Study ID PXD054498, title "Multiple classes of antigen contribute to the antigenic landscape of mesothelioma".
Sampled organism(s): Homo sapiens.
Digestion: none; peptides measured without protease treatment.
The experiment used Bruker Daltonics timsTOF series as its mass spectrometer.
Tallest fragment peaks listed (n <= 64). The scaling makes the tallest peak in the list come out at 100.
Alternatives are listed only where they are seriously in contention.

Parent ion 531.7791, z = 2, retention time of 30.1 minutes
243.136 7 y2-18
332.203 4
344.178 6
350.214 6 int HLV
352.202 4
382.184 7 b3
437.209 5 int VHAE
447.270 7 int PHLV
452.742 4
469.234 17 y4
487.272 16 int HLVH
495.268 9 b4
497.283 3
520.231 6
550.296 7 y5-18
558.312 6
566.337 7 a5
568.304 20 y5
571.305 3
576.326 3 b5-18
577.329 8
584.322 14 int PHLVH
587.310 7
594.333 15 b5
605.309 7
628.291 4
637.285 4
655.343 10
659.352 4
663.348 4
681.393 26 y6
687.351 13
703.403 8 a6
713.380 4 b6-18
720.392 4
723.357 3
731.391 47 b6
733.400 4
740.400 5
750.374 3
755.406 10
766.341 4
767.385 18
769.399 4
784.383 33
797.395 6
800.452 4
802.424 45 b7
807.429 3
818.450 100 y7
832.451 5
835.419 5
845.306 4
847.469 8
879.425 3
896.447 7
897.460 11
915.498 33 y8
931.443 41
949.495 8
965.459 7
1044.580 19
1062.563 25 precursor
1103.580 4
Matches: {"FPHLVHAEL": "90%"}
Molecular formula: C51H75N13O12
Matched intensity: 57%
Backbone bonds with an ion: 7 of 8
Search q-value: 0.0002
Source protein: Mitochondrial Rho GTPase 2 (RHOT2, Q8IXI1)
Residues: 576-584
Organism: Homo sapiens
Neutral mass: 1061.544 Da
Residues the ladder does not order: E8-L9